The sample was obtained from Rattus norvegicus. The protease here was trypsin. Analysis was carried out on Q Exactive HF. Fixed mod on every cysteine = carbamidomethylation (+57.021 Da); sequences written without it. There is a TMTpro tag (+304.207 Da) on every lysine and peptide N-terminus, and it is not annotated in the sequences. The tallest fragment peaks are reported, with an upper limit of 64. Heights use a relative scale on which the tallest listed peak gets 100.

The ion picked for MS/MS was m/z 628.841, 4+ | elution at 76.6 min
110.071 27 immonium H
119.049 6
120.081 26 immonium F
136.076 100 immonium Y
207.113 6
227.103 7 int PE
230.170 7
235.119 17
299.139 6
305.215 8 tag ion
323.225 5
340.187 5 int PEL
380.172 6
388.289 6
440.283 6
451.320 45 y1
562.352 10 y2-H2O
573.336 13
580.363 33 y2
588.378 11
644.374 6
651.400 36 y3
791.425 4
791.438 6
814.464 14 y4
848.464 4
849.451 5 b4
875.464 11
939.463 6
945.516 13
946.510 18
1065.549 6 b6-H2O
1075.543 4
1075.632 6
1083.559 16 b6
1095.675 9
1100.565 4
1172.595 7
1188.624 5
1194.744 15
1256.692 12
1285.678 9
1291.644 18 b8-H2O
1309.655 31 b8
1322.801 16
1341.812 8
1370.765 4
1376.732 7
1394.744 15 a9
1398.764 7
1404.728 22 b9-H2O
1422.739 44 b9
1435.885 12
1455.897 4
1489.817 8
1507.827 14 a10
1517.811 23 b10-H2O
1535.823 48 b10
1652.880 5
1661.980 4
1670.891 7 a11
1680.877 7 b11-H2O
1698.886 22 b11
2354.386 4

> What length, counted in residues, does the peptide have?
15 residues in total.

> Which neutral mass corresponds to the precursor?
2511.335 Da, which is the difference m/z − 1.00728 multiplied by 4.

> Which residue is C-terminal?
Lysine, symbol K.

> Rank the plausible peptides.
HPYFYAPELLYYAEK
Conf.: very high